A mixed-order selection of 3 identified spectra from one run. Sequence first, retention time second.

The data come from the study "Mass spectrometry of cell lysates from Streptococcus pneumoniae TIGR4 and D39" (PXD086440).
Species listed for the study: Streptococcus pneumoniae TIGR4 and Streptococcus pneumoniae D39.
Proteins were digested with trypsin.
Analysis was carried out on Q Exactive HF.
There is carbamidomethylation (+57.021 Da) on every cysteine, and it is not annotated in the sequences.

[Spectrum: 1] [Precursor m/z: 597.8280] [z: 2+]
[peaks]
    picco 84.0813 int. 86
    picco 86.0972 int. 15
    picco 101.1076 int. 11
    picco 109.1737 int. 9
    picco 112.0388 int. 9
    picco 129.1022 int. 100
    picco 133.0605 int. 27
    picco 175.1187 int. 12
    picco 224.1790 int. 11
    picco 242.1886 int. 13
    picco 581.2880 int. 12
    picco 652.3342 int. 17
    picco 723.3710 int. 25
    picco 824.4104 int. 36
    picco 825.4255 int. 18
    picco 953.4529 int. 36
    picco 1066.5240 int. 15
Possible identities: {"KLETAATFASR": "99%"}
Ion assignments: y1 +R 175.1187, y5 581.2880, y6 +A 652.3342, y7 +A 723.3710, y8 +T 824.4104, y9 +E 953.4529, y10 +L 1066.5240, b2 +KL 242.1886, b2-18 224.1790, a1 101.1076, K-17 immonium 84.0813, L/I immonium 86.0972
Eluted at 47.7 min

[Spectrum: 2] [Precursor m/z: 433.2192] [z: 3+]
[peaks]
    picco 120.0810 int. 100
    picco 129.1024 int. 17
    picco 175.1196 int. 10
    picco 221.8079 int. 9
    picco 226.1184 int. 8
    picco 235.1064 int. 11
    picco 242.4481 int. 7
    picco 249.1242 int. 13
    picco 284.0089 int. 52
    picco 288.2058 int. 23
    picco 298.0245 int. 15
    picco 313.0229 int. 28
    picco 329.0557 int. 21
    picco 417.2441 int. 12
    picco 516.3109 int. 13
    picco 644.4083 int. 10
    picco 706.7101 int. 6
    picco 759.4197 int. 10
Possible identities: {"FEDFDKVEIR": "99%"}
Ion assignments: y1 +R 175.1196, y2 +I 288.2058, y3 +E 417.2441, y4 +V 516.3109, y5 +K 644.4083, a2 249.1242, F immonium 120.0810
Eluted at 60.1 min

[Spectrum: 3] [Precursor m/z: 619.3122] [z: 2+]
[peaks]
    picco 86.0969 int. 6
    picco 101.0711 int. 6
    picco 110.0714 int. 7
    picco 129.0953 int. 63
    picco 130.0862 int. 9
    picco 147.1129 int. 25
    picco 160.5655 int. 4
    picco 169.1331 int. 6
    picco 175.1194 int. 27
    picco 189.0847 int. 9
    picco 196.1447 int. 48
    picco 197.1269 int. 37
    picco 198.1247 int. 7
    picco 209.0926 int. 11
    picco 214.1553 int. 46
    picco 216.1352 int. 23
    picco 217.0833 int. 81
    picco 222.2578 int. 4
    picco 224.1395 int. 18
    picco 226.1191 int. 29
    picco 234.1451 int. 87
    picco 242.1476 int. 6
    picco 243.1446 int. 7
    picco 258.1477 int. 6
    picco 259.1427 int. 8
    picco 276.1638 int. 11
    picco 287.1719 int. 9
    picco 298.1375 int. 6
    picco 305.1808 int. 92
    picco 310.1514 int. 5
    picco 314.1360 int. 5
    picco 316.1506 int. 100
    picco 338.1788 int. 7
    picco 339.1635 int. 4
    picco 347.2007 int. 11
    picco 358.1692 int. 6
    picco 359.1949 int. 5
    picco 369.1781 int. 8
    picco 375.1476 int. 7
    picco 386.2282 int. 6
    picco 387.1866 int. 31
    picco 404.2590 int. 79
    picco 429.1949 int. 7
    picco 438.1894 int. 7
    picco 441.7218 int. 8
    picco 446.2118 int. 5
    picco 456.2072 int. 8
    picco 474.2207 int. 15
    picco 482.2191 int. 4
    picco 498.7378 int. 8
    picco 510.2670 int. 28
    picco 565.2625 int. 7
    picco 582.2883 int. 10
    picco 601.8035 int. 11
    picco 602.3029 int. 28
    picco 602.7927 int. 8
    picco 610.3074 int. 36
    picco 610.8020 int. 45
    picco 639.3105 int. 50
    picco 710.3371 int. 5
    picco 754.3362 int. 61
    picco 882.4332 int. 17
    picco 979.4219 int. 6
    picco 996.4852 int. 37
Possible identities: {"QINKDEYATR": "99%"}
Ion assignments: y1 +R 175.1194, y2 +T 276.1638, y3 +A 347.2007, y4 +Y 510.2670, y5 +E 639.3105, y6 +D 754.3362, y7 +K 882.4332, y7^2+ 441.7218, y8 +N 996.4852, y8^2+ 498.7378, b2 +QI 242.1476, b7^2+ 446.2118, y2-17 259.1427, b2-18 224.1395, b3-18 338.1788, b3-17 339.1635, b5-17 582.2883, b6-18 710.3371, a1 101.0711, a2 214.1553, parent-18^2+ 610.3074, parent-17^2+ 610.8020, internal NKD 358.1692, L/I immonium 86.0969
Eluted at 37.6 min